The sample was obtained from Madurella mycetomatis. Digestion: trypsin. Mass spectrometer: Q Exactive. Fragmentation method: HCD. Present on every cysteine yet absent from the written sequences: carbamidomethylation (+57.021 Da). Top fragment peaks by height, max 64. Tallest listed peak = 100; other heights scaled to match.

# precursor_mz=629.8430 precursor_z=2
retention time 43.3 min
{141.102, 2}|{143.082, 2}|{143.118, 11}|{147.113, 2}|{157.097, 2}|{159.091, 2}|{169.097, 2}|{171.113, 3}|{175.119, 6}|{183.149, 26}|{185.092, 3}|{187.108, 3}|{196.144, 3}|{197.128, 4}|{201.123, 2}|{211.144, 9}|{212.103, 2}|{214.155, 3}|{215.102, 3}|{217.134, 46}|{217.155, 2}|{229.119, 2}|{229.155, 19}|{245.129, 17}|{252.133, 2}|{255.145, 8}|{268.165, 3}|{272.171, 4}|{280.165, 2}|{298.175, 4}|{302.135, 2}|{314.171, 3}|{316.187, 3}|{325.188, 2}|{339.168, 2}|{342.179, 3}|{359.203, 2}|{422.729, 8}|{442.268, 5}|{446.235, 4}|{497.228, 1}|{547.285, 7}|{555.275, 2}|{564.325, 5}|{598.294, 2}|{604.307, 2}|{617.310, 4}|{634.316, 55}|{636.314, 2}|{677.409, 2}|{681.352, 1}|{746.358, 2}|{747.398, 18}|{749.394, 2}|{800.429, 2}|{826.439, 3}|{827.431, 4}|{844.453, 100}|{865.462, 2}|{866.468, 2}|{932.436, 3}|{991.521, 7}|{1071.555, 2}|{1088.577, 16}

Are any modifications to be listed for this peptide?
No.

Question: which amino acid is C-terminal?
R, that is, arginine.

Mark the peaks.
  175.119 y1 +R
  272.171 y2 +P
  359.203 y3 +S
  446.235 y4 +S
  547.285 y5 +T
  634.316 y6 +S
  747.398 y7 +I
  844.453 y8 +P
  422.729 y8(2+)
  991.521 y9 +F
  1088.577 y10 +P
  171.113 b2 +AV
  268.165 b3 +P
  255.145 y2-17
  342.179 y3-17
  826.439 y8-18
  827.431 y8-17
  1071.555 y10-17
  143.118 a2
  157.097 int. SP-28
  183.149 int. PI-28
  185.092 int. SP
  197.128 int. VP
  201.123 int. IS
  211.144 int. PI
  217.134 int. PF-28
  245.129 int. PF
  280.165 int. PIS-18
  298.175 int. PIS

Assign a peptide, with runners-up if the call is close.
{"AVPFPISTSSPR": 0.99}